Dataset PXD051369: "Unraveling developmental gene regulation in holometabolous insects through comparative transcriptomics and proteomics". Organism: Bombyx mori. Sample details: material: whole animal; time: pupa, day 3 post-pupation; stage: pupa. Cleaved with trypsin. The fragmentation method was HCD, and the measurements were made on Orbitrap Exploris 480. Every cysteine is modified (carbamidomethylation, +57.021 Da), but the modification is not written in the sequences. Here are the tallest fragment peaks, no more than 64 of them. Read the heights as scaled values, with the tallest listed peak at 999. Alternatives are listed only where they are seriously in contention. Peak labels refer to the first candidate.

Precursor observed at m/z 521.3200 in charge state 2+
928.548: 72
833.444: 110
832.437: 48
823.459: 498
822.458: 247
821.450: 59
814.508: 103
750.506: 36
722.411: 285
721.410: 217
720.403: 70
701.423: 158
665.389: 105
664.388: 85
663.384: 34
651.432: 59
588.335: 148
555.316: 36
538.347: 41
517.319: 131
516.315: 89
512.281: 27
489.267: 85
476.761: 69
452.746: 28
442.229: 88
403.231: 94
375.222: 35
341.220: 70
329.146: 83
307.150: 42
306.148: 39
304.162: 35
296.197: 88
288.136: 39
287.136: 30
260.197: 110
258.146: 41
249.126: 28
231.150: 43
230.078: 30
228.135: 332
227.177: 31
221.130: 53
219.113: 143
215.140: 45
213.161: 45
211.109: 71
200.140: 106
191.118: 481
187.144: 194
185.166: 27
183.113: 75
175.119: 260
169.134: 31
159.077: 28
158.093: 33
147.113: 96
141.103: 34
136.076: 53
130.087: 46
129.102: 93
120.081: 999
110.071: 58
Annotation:
* 228.135 = b(2)
* 701.423 = y(6)
* 588.335 = y(5)
* 260.197 = y(2)
* 200.140 = a(2)
* 814.508 = y(7)
* 147.113 = y(1)
* 129.102 = y(1)-18
* 442.229 = internal LVND
* 489.267 = y(4)
* 329.146 = internal VND
* 928.548 = y(8)
* 211.109 = b(2)-17
* 341.220 = b(3)
* 130.087 = y(1)-17
* 375.222 = y(3)
Best hit: INILVNDIK [confident]
PTMs: none; Molecular formula: C47H84N12O14; Calculated mass: 1040.6230 Da; Precursor mass error: +2.4 ppm; Share of listed intensity explained: 24%; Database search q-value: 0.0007; Protein: E3 UFM1-protein ligase 1 homolog (A0A8R2R2U3); Position in protein: 539-547; Species: Bombyx mori